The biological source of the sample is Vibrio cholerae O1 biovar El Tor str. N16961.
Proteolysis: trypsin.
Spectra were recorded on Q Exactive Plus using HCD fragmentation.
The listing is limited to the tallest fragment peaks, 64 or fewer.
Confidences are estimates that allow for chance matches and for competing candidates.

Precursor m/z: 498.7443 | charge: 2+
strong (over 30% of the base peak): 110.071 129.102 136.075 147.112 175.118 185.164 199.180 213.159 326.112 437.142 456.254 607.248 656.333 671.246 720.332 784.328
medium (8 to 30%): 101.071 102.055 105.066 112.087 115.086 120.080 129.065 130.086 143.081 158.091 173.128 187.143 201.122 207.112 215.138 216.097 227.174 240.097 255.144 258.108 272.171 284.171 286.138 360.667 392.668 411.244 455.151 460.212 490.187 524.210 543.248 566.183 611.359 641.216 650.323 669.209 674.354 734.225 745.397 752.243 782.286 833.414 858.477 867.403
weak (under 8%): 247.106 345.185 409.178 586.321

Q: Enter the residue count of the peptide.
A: Residue count: 8.

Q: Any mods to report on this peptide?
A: Yes, the peptide is modified: oxidation on M4 and oxidation on M6.

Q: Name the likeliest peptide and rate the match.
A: VLIM[Oxidation]DM[Oxidation]SR
Probability correct: 99%
Also possible: n/a

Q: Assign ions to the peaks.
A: imm. R-NH3 112.09, y1-NH3 158.09, y1 175.12, a2 185.16, b2 213.16, y3-CH4SO 345.19, y6-CH4SO++ 360.67, y6++ 392.67, y4-CH4SO 460.21, y4 524.21, y5-CH4SO 607.25, y5 671.25, y6-CH4SO 720.33, y6 784.33, y7-CH4SO 833.41

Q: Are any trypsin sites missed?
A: None were missed.

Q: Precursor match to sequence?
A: Calculation gives m/z 498.7463, hence an error of -4.0 ppm.

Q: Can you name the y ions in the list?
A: y1, y4, y5 and y6.